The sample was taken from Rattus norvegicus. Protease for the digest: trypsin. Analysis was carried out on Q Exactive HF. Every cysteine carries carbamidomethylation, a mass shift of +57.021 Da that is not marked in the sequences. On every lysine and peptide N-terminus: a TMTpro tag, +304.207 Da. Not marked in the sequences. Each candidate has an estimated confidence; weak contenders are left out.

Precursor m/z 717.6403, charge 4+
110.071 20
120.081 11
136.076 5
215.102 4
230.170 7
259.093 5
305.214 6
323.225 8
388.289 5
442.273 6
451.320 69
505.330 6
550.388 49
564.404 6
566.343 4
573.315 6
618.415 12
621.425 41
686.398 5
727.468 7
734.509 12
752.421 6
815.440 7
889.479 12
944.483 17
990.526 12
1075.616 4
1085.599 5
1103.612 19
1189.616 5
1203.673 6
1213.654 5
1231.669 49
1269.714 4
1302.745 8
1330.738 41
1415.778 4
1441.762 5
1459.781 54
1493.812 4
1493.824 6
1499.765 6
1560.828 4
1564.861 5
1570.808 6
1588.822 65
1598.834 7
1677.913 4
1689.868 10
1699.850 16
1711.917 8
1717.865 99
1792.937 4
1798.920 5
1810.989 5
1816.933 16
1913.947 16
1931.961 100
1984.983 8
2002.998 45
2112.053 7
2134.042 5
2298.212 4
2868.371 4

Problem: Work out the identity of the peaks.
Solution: 451.320 (y1 +K), 564.404 (y2 +L), 1499.765 (y10), 1711.917 (y12 +LV), 1810.989 (y13 +V), 1213.654 (y18^2), 442.273 (b1 +H), 573.315 (b2 +M), 686.398 (b3 +I), 815.440 (b4 +E), 944.483 (b5 +E), 1269.714 (b8 +IVL), 1598.834 (b11 +VDD), 110.071 (imm(H)), 120.081 (imm(F)), 305.214 (whole tag)

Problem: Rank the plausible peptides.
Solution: HMIEEIVLVDDASERDFLK
How sure: very strong, 99%

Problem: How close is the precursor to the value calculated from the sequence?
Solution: The theoretical value, m/z 717.6422, yields a relative error of -2.6 ppm.